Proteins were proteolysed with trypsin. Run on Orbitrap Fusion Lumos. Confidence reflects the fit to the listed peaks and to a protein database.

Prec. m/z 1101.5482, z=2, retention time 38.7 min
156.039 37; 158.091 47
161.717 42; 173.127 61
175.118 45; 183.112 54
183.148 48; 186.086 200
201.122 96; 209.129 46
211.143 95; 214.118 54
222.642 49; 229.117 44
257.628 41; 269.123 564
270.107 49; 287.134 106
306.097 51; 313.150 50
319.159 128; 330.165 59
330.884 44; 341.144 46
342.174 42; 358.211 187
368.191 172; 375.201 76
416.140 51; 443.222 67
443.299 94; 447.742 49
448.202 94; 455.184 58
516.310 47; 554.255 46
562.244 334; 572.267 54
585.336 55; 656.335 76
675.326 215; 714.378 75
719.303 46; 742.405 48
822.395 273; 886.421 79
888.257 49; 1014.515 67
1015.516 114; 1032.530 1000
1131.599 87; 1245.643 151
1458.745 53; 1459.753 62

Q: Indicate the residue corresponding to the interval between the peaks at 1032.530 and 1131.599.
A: Observed difference: 99.069. Matching residue: valine (V). Residue mass: 99.068.

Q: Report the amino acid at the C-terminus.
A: That is lysine (K).

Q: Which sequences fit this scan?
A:
1. NATVETGANVNVPLFINEGDK 98%

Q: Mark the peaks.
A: 158.09 = a2, 173.13 = int TV-CO, 183.11 = int TV-H2O, 183.15 = int PL-CO, 186.09 = b2, 201.12 = int TV, 211.14 = int PL, 214.12 = int NV, 229.12 = int VE, 269.12 = b3-H2O, 270.11 = b3-NH3, 287.13 = b3, 319.16 = y3, 330.17 = int TVE, 342.17 = int GANV, 358.21 = int PLF, 368.19 = b4-H2O, 375.20 = int FIN, 416.14 = int NEGD, 448.20 = y4, 562.24 = y5, 585.34 = int PLFIN, 675.33 = y6, 714.38 = int PLFINE, 822.40 = y7, 1014.52 = y9-H2O, 1032.53 = y9, 1131.60 = y10, 1245.64 = y11, 1458.75 = y13, 1459.75 = y13 isotope

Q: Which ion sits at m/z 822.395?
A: Peak at m/z 822.395, assigned y7: the last 7 residues (FINEGDK), charge 1+.

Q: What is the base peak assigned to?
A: m/z 1032.530 represents y9, namely the last 9 residues (PLFINEGDK), charge 1+.